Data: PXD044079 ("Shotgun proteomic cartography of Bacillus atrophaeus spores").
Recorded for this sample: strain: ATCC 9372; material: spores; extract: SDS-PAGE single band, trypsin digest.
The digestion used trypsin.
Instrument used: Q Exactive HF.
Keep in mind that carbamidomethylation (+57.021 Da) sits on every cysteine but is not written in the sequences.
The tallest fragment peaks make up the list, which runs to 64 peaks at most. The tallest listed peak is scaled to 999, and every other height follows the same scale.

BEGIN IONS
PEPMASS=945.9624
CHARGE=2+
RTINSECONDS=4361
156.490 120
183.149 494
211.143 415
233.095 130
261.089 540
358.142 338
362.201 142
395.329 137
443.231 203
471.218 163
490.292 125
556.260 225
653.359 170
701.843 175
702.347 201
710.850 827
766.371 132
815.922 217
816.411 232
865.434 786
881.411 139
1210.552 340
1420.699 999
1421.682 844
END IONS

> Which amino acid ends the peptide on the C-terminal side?
The residue is lysine (K).

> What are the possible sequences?
MEPLPLTEDPDYKGTGK
Match confidence: firm, 99%
Could also be: nothing close

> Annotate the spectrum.
y4: 362.201
y5 +K: 490.292
y6 +Y: 653.359
y8 +PD: 865.434
y11 +TED: 1210.552
y13 +PL: 1420.699
y13^2+: 710.850
y15^2+ +PL: 815.922
b2 +ME: 261.089
b3 +P: 358.142
b4 +L: 471.218
y13-H2O^2+: 701.843
y13-NH3^2+: 702.347
a2: 233.095
a4: 443.231
int. PL-CO: 183.149
int. PL: 211.143
int. PLTED: 556.260